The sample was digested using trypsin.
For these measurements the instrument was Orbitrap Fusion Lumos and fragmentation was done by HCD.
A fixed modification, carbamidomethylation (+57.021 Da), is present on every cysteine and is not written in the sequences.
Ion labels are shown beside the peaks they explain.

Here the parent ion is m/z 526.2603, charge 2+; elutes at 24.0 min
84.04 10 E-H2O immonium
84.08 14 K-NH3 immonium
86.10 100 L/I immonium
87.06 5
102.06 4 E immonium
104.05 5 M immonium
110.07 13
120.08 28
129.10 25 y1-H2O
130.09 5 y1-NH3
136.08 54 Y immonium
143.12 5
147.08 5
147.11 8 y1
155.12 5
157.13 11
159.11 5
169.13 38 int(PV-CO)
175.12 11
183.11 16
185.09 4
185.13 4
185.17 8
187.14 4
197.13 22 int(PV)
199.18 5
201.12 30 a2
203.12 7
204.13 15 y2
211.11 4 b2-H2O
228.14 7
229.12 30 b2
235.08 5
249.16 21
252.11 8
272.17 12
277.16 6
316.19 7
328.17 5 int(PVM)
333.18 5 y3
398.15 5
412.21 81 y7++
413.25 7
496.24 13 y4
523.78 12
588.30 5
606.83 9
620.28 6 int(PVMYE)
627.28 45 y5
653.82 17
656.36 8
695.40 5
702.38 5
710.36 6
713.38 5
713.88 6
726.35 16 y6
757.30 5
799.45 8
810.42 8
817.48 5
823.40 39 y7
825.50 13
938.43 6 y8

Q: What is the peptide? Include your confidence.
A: IDPVMYEGK (prob. 99%)

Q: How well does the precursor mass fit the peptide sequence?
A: Taking 526.2601 as the calculated m/z, the error equals +0.4 ppm.

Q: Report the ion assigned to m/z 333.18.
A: m/z 333.18, ion y3, the last 3 residues (EGK), charge 1+.

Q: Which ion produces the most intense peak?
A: At m/z 86.10: L/I immonium, corresponding to the immonium ion of leucine or isoleucine.